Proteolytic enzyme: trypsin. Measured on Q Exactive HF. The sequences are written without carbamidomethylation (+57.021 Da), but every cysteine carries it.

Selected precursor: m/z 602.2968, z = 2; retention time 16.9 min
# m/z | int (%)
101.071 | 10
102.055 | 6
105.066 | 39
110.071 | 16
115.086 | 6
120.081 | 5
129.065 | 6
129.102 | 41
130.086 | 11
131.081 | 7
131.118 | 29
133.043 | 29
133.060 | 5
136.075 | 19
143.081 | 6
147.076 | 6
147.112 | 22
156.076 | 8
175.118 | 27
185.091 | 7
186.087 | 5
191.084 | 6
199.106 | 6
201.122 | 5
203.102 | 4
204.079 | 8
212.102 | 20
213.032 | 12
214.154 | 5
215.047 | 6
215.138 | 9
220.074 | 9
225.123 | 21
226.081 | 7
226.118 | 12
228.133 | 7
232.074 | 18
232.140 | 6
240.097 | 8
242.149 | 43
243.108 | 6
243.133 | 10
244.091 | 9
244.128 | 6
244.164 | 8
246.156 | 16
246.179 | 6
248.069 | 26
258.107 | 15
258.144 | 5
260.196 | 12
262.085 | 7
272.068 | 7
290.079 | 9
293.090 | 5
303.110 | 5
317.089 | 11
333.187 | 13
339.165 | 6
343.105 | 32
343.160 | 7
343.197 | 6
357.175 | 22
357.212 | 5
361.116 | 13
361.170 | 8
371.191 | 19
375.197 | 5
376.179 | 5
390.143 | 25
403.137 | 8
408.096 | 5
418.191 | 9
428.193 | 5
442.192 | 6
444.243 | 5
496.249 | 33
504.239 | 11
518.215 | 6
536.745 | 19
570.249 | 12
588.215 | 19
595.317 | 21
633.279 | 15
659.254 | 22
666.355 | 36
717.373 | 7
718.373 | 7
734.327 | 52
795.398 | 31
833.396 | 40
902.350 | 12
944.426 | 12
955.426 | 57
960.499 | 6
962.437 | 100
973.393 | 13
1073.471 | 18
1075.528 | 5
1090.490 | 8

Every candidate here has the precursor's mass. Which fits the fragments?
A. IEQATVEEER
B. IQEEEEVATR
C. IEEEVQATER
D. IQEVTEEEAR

D, namely IQEVTEEEAR. Ion types: b and y; matched: 5 for A, 6 for B, 3 for C and 11 for D.

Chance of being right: 0.99
Labelled peaks:
- 175.118: y1 +R
- 246.156: y2 +A
- 375.197: y3 +E
- 504.239: y4 +E
- 633.279: y5 +E
- 734.327: y6 +T
- 833.396: y7 +V
- 962.437: y8 +E
- 1090.490: y9 +Q
- 242.149: b2 +IQ
- 371.191: b3 +E
- 944.426: y8-H2O
- 1073.471: y9-NH3
- 536.745: y9-H2O++
- 225.123: b2-NH3
- 214.154: a2
- 343.197: a3
- 339.165: int(QEV-H2O)
- 357.175: int(QEV)
- 101.071: immonium Q
- 102.055: immonium E